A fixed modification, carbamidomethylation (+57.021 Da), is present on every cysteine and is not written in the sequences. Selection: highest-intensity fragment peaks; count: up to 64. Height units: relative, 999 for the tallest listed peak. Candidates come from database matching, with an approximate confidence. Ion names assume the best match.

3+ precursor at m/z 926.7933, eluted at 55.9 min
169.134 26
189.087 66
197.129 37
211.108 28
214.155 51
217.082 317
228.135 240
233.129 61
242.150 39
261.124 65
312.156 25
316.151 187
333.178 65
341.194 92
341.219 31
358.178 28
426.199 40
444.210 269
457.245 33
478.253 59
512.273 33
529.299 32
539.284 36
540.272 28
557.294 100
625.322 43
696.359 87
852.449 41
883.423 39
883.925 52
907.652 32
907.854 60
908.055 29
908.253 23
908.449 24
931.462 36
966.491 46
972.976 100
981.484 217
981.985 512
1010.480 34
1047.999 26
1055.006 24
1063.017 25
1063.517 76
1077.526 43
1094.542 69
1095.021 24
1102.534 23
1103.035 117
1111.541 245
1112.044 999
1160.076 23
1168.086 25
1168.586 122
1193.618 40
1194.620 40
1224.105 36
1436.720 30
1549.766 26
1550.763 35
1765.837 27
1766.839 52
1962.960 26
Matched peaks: 169.134 [int PV-CO]; 189.087 [a2]; 197.129 [int PV]; 214.155 [int QI-CO]; 217.082 [b2]; 228.135 [int VQ]; 233.129 [int PY-CO]; 242.150 [int QI]; 261.124 [int PY]; 316.151 [b3]; 341.194 [y3]; 341.219 [int VQI]; 358.178 [int PYP]; 426.199 [b4-H2O]; 444.210 [b4]; 457.245 [int PYPV]; 478.253 [y4]; 529.299 [a5]; 539.284 [b5-H2O]; 540.272 [b5-NH3]; 557.294 [b5]; 625.322 [y5]; 696.359 [y6]; 852.449 [y8]; 883.423 [y16++]; 883.925 [y16++ iso1]; 966.491 [y9]; 972.976 [y18-NH3++]; 981.484 [y18++]; 1063.017 [y19++]; 1077.526 [y10-NH3]; 1094.542 [y10]; 1102.534 [y20-H2O++]; 1103.035 [y20-NH3++]; 1111.541 [y20++]; 1168.086 [y21++]; 1193.618 [y11]; 1194.620 [y11 iso1]; 1549.766 [y14]; 1550.763 [y14 iso1]; 1765.837 [y16]; 1766.839 [y16 iso1]
Candidate: SEVQIPYPVSENNQVQNGVAFHHGK (0.99)
Mods: none; Chemical formula: C122H184N36O39; Calculated monoisotopic mass: 2777.3521 Da; Intensity explained: 58%; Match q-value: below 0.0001; Taxon: Cricetulus griseus; Observed mass: 2777.358 Da

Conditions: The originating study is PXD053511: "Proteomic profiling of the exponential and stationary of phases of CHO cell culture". In terms of species, the sample is from Cricetulus griseus. Conditions of this sample: strain: CHO-K1GS (non-antibody producing); material: cell pellet; medium: CD FortiCHO with 4 mM L-glutamine; treatment: cycloheximide before harvest; dose: 100 µg/ml for 5 min; time: 96 h (exponential phase). Cleaved with trypsin. Fragmentation: HCD; instrument: Orbitrap Eclipse.